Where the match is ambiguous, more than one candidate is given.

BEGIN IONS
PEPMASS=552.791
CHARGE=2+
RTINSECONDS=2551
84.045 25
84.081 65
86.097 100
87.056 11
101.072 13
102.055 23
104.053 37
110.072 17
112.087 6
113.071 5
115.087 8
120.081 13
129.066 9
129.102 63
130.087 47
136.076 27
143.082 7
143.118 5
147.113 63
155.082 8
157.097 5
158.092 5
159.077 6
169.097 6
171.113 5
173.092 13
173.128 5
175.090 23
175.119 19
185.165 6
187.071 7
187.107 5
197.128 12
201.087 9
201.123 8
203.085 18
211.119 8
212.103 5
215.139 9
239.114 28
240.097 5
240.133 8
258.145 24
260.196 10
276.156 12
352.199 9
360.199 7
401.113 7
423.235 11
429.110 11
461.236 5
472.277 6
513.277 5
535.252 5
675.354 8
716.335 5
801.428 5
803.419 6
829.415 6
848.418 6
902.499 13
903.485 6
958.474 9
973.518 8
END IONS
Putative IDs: {"MAVERELEK": "confident, 99%"}
Calculated monoisotopic mass: 1103.5645 Da
Intensity explained: 59%
Cleavages seen: 6 of 8
Source protein: Peptidylprolyl isomerase domain and WD repeat-containing protein 1 (PPWD1, Q96BP3)
Protein positions: 344-352
Ions assigned: y1 = 147.113 | y2 = 276.156 | y6 = 803.419 | y7 = 902.499 | y8 = 973.518 | b2 = 203.085 | b6 = 716.335 | b7 = 829.415 | b8 = 958.474 | y1-H2O = 129.102 | y1-NH3 = 130.087 | y2-H2O = 258.145 | a2 = 175.090 | a7 = 801.428 | imm E-H2O = 84.045 | imm K-NH3 = 84.081 | imm L/I = 86.097 | imm E = 102.055 | imm M = 104.053 | imm R-NH3 = 112.087

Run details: The sample material stems from Homo sapiens. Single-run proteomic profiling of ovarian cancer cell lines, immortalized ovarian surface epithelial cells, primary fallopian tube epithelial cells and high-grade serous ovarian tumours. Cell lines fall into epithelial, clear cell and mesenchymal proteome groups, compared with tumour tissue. The sample: material: cell line; strain: HEYA8. The proteins underwent trypsin digestion. The fragmentation method was HCD.